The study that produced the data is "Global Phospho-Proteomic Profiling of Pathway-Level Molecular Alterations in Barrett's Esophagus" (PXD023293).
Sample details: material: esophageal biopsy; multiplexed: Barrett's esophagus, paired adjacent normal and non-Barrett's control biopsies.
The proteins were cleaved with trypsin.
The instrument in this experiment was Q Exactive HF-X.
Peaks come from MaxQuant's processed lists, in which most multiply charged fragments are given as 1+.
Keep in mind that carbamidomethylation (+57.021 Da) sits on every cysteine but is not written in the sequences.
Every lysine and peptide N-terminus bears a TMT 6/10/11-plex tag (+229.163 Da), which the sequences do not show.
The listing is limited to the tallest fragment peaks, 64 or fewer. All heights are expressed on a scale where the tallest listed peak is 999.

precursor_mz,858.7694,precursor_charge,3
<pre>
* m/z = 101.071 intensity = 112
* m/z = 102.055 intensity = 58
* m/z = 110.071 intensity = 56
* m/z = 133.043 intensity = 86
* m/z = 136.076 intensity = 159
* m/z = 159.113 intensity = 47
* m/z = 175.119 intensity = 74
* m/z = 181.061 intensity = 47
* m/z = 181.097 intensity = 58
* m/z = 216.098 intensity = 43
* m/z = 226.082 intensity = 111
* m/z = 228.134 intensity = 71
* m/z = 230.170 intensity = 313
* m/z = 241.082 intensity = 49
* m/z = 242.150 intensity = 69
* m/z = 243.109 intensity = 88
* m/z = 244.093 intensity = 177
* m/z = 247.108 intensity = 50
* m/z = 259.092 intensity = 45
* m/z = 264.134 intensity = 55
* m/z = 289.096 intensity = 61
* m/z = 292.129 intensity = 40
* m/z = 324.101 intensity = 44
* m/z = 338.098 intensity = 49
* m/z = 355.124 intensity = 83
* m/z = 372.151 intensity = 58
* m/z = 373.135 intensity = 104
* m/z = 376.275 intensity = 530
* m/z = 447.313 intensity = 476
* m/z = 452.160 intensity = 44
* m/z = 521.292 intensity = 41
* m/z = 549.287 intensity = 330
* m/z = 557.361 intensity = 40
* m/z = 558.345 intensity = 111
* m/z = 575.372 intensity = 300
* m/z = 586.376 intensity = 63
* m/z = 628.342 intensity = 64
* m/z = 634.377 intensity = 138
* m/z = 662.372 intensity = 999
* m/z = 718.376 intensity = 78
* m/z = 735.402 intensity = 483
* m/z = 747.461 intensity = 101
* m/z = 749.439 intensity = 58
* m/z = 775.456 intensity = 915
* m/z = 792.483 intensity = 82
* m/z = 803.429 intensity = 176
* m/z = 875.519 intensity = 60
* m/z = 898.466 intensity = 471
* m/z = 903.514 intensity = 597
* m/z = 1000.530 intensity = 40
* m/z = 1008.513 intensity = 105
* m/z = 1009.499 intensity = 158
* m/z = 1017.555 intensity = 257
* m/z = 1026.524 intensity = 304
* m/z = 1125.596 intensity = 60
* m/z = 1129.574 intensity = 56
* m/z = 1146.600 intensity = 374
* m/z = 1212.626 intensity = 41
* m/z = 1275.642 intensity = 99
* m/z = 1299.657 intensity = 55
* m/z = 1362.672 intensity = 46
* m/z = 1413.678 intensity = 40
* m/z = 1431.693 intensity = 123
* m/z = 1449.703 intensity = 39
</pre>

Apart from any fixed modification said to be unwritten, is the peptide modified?
No, nothing to report.

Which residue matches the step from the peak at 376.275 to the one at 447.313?
The separation is 71.038, consistent with alanine (A) at residue mass 71.037.

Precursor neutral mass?
It comes to 2573.286 Da, via (m/z − 1.00728) × 3.

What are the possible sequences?
GDFLLQNEESSVQYCQAK - 99%

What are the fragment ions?
662.37 (b4); 775.46 (b5); 903.51 (b6); 376.28 (y1); 735.40 (y4); 447.31 (y2); 898.47 (y5); 1146.60 (b8); 549.29 (b3); 230.17 (cleaved tag); 1026.52 (y6); 575.37 (y3); 1017.56 (b7); 244.09 (int(NE)); 136.08 (immonium Y); 1009.50 (y6-NH3); 634.38 (a4); 1431.69 (b11-H2O); 101.07 (immonium Q); 558.35 (y3-NH3); 226.08 (int(NE-H2O)); 373.14 (int(NEE)); 747.46 (a5); 1275.64 (b9); 243.11 (int(QN)); 133.04 (immonium C(cam)); 355.12 (int(NEE-H2O)); 718.38 (y4-NH3); 228.13 (int(VQ)); 242.15 (int(LQ)); 289.10 (int(CQ)); 875.52 (a6); 1125.60 (y7); 372.15 (int(QNE)); 102.06 (immonium E); 1129.57 (b8-NH3); 264.13 (int(QY-CO)); 1299.66 (y9); 241.08 (int(EE-H2O)); 1362.67 (b10); 259.09 (int(EE)); 324.10 (int(YC)); 452.16 (int(QYC)); 216.10 (int(NE-CO)); 521.29 (a3); 1212.63 (y8); 557.36 (y3-H2O); 292.13 (int(QY)); 1000.53 (b7-NH3); 1449.70 (b11)

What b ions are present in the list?
b3, b4, b5, b6, b7, b8, b9, b10 and b11.

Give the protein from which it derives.
Guanylate-binding protein 6 (GBP6, Q6ZN66), residues 392 to 409.

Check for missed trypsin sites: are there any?
Missed cleavages: none.

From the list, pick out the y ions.
y1, y2, y3, y4, y5, y6, y7, y8 and y9.